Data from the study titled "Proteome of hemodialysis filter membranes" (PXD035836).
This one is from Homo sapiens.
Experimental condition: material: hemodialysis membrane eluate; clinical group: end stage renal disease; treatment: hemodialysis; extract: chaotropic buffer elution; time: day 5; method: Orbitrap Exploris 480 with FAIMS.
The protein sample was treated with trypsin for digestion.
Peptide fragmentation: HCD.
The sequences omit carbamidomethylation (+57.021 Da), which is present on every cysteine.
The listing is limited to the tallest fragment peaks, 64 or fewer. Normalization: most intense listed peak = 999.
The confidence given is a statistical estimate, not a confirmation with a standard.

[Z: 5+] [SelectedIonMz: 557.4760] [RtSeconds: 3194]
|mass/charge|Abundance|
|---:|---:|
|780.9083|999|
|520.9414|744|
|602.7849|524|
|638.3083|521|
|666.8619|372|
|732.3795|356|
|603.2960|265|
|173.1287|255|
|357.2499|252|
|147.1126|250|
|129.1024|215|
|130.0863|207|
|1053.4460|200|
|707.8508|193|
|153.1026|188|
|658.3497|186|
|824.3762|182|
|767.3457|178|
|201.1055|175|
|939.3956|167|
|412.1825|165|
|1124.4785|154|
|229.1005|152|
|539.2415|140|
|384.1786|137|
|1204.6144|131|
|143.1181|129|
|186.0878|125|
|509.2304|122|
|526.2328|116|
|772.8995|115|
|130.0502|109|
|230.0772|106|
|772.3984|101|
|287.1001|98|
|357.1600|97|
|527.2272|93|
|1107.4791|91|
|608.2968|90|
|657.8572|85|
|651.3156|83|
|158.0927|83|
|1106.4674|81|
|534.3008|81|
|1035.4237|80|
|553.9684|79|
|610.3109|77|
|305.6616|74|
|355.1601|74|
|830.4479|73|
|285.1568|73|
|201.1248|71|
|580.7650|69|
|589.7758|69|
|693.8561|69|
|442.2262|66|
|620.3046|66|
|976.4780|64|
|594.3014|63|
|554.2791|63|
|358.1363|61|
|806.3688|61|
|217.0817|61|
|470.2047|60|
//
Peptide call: no peptide assigned